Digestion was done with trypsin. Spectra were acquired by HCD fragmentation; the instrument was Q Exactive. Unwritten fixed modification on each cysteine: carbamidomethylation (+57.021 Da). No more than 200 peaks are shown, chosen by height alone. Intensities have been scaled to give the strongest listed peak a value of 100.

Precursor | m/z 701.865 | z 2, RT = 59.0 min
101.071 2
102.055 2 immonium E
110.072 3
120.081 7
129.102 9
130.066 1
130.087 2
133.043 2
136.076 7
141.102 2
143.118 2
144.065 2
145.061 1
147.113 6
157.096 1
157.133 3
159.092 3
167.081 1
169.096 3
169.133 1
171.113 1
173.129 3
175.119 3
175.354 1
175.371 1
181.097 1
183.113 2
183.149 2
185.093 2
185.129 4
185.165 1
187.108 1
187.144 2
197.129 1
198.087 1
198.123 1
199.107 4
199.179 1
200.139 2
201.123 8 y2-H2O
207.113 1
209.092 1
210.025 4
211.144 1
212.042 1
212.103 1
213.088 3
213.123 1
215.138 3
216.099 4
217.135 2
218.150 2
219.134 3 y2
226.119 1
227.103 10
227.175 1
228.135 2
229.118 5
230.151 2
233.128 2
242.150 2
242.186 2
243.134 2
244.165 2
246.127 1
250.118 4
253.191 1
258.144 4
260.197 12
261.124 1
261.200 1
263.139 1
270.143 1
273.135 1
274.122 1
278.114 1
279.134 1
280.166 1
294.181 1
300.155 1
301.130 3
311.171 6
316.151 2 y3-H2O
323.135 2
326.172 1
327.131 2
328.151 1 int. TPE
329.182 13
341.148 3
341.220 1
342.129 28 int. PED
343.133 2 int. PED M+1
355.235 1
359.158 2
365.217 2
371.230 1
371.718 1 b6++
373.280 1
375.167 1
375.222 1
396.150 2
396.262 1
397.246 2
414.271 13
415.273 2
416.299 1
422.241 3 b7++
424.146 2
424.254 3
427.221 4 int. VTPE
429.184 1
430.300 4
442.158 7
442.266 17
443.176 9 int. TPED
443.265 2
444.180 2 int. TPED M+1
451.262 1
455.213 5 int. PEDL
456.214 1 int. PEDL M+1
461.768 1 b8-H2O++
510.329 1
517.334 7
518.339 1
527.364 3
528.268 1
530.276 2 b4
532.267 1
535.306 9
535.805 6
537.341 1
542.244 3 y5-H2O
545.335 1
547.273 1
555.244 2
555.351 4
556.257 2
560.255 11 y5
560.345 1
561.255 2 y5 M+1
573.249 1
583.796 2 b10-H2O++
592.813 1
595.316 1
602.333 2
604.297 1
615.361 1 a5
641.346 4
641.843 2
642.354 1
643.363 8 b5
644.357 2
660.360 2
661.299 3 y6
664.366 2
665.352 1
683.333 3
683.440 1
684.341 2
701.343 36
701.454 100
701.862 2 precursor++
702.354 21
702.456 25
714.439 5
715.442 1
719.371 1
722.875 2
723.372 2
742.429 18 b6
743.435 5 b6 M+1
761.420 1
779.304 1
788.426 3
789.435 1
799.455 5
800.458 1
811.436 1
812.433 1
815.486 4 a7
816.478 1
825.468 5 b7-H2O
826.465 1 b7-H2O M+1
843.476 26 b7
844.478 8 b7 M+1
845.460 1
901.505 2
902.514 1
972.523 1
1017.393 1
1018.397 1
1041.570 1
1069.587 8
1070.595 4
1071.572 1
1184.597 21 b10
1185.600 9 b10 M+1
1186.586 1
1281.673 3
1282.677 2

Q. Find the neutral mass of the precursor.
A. Taking the proton mass 1.00728 off the m/z and then multiplying by 2 gives 1401.715 Da.

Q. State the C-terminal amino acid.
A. Serine, i.e. S.

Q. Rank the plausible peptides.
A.
- RMELIVTPEDLS | very strong

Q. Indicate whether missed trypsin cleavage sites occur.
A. No cut occurred after R1, so the count is 1.

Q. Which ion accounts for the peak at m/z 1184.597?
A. Identity of m/z 1184.597: b10 - the first 10 residues (RMELIVTPED), charge 1+.

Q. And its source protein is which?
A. Serine protease HTRA2, mitochondrial (PSYICH_LOCUS349, A0A9P0CDE9), residues 396 to 407.

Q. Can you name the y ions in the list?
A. y2, y5 and y6.